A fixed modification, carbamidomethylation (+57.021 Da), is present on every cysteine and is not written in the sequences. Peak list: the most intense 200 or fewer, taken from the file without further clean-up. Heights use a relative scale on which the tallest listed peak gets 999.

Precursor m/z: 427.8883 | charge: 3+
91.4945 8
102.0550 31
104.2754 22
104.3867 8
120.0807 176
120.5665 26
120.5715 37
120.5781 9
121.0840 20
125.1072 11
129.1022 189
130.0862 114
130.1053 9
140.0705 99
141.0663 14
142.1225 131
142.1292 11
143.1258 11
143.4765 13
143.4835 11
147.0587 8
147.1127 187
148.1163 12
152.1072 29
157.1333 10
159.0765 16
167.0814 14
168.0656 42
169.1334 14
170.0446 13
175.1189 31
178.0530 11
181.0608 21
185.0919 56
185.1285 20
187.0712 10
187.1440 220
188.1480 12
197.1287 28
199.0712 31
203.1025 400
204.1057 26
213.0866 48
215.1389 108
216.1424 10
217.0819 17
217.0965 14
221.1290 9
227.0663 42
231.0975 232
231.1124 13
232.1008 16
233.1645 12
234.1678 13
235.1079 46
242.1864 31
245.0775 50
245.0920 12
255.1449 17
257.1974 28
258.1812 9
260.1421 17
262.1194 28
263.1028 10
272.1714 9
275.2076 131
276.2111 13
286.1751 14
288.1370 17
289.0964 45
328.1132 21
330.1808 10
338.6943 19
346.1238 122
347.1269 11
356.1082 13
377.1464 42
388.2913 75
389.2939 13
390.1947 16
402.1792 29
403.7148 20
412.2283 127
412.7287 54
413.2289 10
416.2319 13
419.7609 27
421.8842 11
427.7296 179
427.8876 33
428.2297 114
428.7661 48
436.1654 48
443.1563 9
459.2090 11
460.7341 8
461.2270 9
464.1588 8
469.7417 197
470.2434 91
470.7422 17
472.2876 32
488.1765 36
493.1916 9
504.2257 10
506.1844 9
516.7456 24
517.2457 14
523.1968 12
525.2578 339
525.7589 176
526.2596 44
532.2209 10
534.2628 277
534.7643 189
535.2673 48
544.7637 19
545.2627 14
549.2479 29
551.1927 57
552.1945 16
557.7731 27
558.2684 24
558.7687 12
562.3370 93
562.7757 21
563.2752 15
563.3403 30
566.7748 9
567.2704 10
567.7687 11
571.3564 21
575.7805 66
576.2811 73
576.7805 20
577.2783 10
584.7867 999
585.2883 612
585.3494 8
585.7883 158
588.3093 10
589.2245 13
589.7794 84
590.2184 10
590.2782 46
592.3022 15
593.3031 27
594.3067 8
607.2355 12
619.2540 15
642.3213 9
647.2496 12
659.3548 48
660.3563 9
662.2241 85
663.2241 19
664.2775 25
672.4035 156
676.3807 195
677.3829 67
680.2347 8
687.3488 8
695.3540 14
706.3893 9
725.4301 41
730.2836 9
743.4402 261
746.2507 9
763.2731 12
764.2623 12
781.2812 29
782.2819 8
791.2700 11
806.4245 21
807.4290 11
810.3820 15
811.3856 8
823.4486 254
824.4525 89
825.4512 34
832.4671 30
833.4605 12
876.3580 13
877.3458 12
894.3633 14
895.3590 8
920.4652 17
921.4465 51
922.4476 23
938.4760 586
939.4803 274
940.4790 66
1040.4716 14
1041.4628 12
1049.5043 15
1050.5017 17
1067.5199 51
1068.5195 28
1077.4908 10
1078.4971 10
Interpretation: no confident match
Precursor neutral mass: 1280.643 Da

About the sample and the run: The biological material was derived from Caenorhabditis elegans. Sample conditions: treatment: BS3 cross-linking; dose: 0.5 mM BS3; extract: in-gel trypsin digest of cross-linked bands. For digestion, trypsin was used. The instrument in this experiment was Orbitrap Ascend.